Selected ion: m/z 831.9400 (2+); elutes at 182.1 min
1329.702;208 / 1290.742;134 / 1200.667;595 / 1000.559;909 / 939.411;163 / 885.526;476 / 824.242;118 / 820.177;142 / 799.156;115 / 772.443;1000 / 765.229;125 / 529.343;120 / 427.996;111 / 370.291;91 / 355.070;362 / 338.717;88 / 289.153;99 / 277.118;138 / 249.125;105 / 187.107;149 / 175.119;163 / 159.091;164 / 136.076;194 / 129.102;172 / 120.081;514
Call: SVFESLDIGWQLLR (90%)
Modifications: none; Molecular formula: C77H119N19O22; Error: -7.4 ppm; Explained intensity: 70%; Species: Caenorhabditis elegans; Precursor neutral mass: 1661.865 Da
Identified fragments: 120.081 immonium F; 159.091 immonium W; 175.119 y1; 187.107 b2; 249.125 internal-FE-28; 277.118 internal-FE; 529.343 y4; 772.443 y6; 885.526 y7; 1000.559 y8; 1200.667 y10; 1329.702 y11

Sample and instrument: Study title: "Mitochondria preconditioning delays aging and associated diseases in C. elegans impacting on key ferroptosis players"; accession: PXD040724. Organism: Caenorhabditis elegans. Conditions of this sample: material: whole worms; extract: tryptic digest of worm lysate. Protease for the digest: trypsin. The data come from Q Exactive.